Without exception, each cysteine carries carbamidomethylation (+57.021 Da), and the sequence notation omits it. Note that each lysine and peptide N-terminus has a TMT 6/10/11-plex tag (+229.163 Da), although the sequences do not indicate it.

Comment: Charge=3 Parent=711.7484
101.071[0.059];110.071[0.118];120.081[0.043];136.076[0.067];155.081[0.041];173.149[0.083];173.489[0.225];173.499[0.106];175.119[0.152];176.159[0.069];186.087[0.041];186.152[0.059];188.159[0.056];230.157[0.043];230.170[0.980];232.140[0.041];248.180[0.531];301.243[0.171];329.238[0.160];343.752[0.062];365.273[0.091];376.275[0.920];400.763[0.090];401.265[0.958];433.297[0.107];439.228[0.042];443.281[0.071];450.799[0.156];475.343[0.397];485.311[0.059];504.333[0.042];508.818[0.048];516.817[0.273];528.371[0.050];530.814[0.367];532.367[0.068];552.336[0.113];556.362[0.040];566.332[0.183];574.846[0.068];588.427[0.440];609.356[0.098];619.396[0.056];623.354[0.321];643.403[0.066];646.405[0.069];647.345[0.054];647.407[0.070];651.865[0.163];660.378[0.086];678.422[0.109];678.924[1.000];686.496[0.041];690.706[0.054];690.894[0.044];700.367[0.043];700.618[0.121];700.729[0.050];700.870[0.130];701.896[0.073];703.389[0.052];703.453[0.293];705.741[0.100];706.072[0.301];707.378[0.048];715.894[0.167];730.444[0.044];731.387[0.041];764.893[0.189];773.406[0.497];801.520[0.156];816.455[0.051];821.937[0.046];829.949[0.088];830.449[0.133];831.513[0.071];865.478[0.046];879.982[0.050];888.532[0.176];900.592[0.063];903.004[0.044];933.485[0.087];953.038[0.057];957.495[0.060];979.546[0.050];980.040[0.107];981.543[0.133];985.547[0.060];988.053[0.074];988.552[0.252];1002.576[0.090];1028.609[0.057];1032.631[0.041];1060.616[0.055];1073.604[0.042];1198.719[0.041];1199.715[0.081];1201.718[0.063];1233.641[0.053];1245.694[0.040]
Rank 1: VKDVCANGQDLVK
Confidence: 99%
Chemical formula: C84[13C]12H164N21[15N]3O27S | From protein: Spectrin alpha chain, non-erythrocytic 1 (SPTAN1, A0A0B8RZ36) | Observed mass: 2132.223 Da
Peaks accounted for: y1 = 376.275, y2 = 475.343, y3 = 588.427, y4 = 703.453, y5 = 831.513, y6 = 888.532, y7 = 1002.576, y8 = 1073.604, y9 = 1233.641, y12++ = 903.004, b1 = 329.238, b2 = 686.496, b2++ = 343.752, b3 = 801.520, b3++ = 401.265, b4 = 900.592, b4++ = 450.799, b5 = 1060.616, b5++ = 530.814, b6++ = 566.332, b7 = 1245.694, b7++ = 623.354, b8++ = 651.865, b9++ = 715.894, b10++ = 773.406, b11++ = 829.949, y7-NH3 = 985.547, b9-NH3++ = 707.378, b10-NH3++ = 764.893, a1 = 301.243, a5 = 1032.631, precursor-H2O+++ = 705.741, precursor-NH3+++ = 706.072, int. AN = 186.087, immonium Q = 101.071, cleaved tag = 230.170, b11++ M+1 = 830.449

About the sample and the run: Sampled organism(s): Sus scrofa domesticus. Sample details: strain: Large White; material: myocardial tissue. The protease used was trypsin. Instrument and fragmentation method: Orbitrap Fusion, HCD.